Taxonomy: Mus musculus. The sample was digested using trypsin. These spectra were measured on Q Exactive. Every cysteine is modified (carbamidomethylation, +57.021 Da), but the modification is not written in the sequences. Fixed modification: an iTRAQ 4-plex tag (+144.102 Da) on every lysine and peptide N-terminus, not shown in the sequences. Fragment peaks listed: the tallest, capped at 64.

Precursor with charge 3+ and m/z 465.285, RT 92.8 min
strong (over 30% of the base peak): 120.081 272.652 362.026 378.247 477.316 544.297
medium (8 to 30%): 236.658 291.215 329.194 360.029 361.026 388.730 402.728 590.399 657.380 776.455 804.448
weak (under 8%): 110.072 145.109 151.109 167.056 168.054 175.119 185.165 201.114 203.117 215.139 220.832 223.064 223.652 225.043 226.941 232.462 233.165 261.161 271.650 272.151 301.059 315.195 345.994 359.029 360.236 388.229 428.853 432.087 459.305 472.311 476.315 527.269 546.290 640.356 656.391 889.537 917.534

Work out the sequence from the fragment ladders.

The precursor at m/z 465.285 with charge 3+ has a neutral mass of 1392.833 Da.

From a start of water plus a proton (19.018), the y ions read from the C-terminal end:
y1 291.215: +272.197 = K(+144.10)
y2 378.247: +87.032 = S
y3 477.316: +99.069 = V
y4 590.399: +113.083 = L/I
Delta mass, final y ion to intact peptide (MH+): 803.44 = a gap that this step does not resolve

b series, read from the N-terminus, starting from a proton (1.007):
b? 544.297: +543.290 = a gap that this step does not resolve
b? 657.380: +113.083 = L/I
b? 804.448: +147.068 = F
b? 917.534: +113.086 = L/I
What remains between the final b ion and the whole peptide (MH+, less water)? 458.30 = perhaps K(+144.10) + W (order unknown)

What the steps support is {543.290}LFLVSK; they leave the rest open. Any L could be I.

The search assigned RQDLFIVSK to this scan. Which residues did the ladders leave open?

543.290: [iTRAQ4plex]-RQD, 543.289 by calculation
Its calculated mass is 1392.833 Da, and the precursor gives 1392.833.

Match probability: 0.99
Fragment ions: 272.652 b3 2+, 378.247 y2, 120.081 imm F, 477.316 y3, 544.297 b3, 804.448 b5, 657.380 b4, 291.215 y1, 776.455 a5, 329.194 b4 2+, 402.728 b5 2+, 590.399 y4, 889.537 a6, 527.269 b3-NH3, 145.109 intact tag, 233.165 internal LF-CO, 215.139 b2 2+, 360.236 y2-H2O, 459.305 y3-H2O, 261.161 internal LF, 917.534 b6, 640.356 b4-NH3, 151.109 b1 2+